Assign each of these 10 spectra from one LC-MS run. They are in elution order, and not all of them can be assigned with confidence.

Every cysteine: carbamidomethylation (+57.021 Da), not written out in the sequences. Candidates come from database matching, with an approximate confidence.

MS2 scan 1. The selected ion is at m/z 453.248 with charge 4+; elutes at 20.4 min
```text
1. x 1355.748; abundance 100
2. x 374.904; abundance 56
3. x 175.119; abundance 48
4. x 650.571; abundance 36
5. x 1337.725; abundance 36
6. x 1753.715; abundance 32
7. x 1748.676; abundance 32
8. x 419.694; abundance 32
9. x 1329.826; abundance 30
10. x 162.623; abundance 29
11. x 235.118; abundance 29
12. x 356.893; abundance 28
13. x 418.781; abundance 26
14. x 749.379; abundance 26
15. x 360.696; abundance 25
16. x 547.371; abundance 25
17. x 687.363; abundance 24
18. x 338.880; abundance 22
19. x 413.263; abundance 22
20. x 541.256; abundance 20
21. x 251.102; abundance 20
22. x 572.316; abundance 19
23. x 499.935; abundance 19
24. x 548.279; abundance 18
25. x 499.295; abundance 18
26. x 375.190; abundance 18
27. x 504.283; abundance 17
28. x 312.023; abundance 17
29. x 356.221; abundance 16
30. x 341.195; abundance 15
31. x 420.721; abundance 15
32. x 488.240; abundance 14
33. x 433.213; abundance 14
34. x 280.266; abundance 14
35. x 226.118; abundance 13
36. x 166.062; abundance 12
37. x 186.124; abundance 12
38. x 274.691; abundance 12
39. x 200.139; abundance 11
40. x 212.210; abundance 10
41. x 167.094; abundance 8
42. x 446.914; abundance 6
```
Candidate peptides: unassigned

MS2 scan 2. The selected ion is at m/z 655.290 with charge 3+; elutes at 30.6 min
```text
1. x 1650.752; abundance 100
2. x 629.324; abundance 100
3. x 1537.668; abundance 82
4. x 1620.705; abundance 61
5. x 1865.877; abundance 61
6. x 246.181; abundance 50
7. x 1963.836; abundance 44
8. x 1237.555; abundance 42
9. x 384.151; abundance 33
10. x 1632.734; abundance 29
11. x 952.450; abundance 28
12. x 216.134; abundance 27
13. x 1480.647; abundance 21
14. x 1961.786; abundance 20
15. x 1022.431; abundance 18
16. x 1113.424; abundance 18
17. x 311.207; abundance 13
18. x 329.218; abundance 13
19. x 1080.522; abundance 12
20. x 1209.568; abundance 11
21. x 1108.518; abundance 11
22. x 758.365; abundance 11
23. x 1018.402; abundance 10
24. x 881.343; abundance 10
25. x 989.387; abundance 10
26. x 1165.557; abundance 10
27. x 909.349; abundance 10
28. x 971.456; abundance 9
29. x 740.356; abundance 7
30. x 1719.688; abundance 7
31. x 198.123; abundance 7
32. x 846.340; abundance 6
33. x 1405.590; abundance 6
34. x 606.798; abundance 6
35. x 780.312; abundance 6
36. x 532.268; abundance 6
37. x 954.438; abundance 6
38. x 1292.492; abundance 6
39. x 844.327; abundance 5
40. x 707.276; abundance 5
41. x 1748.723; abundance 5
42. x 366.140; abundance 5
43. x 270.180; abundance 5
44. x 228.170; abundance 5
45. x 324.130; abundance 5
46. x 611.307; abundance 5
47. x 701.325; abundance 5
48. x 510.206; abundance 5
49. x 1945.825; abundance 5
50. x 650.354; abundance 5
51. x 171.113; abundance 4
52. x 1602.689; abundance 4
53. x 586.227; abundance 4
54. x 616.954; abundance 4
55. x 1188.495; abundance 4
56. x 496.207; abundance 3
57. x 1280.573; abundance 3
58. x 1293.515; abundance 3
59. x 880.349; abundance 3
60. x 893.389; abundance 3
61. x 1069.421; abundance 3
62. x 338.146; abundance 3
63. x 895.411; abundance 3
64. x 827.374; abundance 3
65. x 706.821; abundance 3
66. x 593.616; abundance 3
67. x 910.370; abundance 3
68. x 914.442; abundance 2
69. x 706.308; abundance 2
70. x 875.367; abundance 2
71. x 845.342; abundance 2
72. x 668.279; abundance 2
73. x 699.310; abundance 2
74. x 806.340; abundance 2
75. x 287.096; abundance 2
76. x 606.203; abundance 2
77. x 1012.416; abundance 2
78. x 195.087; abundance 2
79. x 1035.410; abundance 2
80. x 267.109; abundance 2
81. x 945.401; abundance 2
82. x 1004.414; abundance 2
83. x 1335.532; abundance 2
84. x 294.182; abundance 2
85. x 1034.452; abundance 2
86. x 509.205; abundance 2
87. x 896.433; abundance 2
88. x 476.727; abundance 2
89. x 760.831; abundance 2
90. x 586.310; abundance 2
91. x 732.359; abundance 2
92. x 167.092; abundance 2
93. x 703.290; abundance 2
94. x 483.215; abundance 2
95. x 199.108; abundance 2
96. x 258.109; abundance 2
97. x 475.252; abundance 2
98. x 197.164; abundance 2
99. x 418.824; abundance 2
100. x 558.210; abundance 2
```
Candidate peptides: unassigned

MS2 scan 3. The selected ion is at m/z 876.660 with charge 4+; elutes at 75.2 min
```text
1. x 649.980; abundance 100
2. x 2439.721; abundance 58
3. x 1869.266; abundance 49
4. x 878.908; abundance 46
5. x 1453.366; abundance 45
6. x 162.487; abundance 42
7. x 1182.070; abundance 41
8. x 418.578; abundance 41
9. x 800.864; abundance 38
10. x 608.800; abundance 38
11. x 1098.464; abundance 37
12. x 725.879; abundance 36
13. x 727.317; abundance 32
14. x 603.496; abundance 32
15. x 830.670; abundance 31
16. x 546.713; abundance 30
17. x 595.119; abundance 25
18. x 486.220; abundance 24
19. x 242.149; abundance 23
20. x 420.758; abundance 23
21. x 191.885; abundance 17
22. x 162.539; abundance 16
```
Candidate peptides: no peptide assigned

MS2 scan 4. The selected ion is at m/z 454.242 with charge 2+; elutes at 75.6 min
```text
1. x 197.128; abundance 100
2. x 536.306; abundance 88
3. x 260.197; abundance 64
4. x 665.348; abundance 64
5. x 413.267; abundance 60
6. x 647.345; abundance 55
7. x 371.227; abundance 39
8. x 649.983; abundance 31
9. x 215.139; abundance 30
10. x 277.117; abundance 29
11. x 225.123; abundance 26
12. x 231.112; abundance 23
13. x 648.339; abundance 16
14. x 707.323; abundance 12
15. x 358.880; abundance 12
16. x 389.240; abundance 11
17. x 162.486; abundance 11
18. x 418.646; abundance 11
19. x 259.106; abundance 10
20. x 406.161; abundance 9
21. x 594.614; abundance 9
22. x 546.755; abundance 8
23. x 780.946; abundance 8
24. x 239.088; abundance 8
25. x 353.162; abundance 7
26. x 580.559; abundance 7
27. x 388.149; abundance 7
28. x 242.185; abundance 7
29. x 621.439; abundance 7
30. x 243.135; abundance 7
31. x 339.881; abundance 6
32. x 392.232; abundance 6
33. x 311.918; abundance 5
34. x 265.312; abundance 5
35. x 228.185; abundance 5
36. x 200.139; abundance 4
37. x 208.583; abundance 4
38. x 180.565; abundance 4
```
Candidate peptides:
1. ELEFELK (prob. 0.75)
Interpreted peaks:
y(2)	260.197
y(3)	389.240
y(4)	536.306
y(5)	665.348
b(2)	243.135
y(2)-H2O	242.185
y(3)-H2O	371.227
y(5)-H2O	647.345
b(2)-H2O	225.123
a(2)	215.139
EF-H2O internal	259.106
EF internal	277.117
EFE-H2O internal	388.149
EFE internal	406.161

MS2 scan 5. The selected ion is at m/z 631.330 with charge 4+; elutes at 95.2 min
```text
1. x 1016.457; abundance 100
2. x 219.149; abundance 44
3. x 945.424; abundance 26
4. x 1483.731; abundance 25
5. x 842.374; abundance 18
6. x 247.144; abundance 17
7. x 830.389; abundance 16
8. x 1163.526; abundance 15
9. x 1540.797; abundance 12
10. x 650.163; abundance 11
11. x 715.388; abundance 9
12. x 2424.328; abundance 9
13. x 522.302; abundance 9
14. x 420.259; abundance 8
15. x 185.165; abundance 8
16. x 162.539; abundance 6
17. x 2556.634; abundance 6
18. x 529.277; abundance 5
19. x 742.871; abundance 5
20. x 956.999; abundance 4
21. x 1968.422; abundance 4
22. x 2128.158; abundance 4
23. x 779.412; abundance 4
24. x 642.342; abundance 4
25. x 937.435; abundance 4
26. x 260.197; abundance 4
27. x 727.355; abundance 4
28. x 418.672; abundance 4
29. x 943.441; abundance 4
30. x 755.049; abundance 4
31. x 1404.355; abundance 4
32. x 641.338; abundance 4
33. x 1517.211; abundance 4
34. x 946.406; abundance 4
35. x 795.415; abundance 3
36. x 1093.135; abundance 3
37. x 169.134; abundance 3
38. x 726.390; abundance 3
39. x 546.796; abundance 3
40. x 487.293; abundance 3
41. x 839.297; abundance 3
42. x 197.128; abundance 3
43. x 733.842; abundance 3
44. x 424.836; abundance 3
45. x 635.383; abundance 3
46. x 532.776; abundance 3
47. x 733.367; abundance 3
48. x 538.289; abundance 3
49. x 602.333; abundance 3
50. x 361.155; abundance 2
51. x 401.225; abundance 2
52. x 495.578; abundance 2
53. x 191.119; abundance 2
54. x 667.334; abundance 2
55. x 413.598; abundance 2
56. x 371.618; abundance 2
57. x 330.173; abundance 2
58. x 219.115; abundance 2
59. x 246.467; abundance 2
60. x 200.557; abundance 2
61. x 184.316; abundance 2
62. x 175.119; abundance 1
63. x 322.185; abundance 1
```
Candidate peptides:
1. TYDPHIKTTKDFPDEVISFIR (prob. 0.65)
Interpreted peaks:
y(1)	175.119
y(4)	522.302
y(5)	635.383
y(9) 2+	538.289
b(6)	727.355
b(9) 2+	529.277
b(14) 2+	830.389

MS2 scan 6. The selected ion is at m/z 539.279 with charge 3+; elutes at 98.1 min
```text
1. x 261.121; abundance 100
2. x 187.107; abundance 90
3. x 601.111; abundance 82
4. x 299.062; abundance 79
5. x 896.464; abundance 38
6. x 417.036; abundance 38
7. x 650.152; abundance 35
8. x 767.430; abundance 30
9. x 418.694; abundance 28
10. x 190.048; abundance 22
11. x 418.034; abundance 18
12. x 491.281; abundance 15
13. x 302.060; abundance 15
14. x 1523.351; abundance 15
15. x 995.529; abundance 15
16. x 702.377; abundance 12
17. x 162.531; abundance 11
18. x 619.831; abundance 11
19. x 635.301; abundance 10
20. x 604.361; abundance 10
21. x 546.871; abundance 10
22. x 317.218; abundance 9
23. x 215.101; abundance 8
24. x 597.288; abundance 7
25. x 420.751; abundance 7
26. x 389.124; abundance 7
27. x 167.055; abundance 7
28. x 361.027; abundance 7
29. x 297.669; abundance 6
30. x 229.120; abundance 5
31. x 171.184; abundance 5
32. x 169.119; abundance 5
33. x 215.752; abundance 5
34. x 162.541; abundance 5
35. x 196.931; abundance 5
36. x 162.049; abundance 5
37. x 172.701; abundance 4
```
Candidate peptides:
1. DVYDKVEYLSSLGK (prob. 0.90)
2. DVYDKLDYLSSLGK (prob. 0.05)
Different peptides fit this precursor.
Interpreted peaks under the best match:
y(3)	317.218
y(5)	491.281
y(6)	604.361
y(7)	767.430
y(8)	896.464
y(9)	995.529
y(11) 2+	619.831
b(2)	215.101
a(2)	187.107

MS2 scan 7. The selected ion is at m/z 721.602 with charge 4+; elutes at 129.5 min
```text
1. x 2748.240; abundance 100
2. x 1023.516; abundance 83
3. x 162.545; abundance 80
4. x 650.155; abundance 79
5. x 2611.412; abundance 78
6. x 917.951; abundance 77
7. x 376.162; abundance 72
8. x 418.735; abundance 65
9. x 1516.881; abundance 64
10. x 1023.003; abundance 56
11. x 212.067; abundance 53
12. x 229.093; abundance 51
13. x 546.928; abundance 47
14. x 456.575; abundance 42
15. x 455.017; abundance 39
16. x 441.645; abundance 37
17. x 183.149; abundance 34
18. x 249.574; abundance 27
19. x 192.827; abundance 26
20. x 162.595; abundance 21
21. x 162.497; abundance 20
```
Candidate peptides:
1. NNFFSQTPILQALQHVQASCDEAHK (prob. 0.60)
Interpreted peaks:
y(16) 2+	917.951
y(18) 2+	1023.003
b(2)	229.093
b(3)	376.162
b(2)-NH3	212.067

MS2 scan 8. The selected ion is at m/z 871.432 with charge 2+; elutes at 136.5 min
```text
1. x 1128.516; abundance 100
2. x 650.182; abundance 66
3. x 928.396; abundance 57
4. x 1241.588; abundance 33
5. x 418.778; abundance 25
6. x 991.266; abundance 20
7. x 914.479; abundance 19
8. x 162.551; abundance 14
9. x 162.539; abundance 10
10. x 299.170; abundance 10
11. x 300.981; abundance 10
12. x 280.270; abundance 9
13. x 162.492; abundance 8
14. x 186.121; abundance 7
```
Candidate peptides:
1. TTIGQITVDMVYGGMR (prob. 0.60)
Interpreted peaks:
y(8)	928.396
y(10)	1128.516
y(11)	1241.588
IGQ internal	299.170

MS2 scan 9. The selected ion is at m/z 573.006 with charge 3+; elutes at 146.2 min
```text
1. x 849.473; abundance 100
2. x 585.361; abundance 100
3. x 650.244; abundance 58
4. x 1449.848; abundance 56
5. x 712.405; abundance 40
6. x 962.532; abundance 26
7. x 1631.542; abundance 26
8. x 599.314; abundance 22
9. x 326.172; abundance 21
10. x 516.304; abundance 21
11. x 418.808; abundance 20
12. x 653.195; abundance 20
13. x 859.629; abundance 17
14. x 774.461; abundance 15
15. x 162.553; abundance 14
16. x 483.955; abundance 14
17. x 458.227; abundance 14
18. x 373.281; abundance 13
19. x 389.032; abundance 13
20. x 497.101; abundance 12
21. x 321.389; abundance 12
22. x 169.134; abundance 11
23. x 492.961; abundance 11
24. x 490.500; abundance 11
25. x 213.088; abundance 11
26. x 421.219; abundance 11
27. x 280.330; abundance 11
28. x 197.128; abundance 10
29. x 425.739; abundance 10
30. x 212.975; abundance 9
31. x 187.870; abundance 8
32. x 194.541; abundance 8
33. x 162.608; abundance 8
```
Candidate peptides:
1. GLPPVAAYLHIPDIIK (prob. 0.55)
Interpreted peaks:
y(3)	373.281
y(5)	585.361
y(13)	1449.848
y(13) 3+	483.955
y(14) 3+	516.304
IPD internal	326.172
PPVAAY internal	599.314

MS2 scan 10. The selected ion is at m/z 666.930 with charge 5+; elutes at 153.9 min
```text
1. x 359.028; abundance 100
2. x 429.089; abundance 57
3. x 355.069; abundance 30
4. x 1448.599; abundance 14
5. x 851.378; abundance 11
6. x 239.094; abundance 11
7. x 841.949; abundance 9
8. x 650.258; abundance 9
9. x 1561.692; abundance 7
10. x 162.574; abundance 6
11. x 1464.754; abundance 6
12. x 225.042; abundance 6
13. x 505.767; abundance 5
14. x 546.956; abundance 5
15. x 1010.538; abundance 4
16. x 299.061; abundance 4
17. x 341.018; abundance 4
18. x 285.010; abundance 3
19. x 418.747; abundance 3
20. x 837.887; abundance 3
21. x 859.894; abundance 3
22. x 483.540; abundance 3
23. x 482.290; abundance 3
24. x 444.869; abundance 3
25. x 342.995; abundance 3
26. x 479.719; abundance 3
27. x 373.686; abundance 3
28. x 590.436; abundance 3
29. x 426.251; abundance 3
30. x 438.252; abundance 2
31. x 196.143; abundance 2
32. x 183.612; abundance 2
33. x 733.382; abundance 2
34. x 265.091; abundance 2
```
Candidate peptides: no reliable match

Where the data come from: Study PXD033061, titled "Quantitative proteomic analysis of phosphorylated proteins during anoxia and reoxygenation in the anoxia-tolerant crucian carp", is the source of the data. The material is from Carassius carassius. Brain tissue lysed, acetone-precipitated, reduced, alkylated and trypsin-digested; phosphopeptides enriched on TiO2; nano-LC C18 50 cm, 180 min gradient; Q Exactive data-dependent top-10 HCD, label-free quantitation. Conditions of this sample: material: brain; extract: phosphopeptides (TiO2 enrichment). Proteolysis was carried out with trypsin. Instrument: Q Exactive.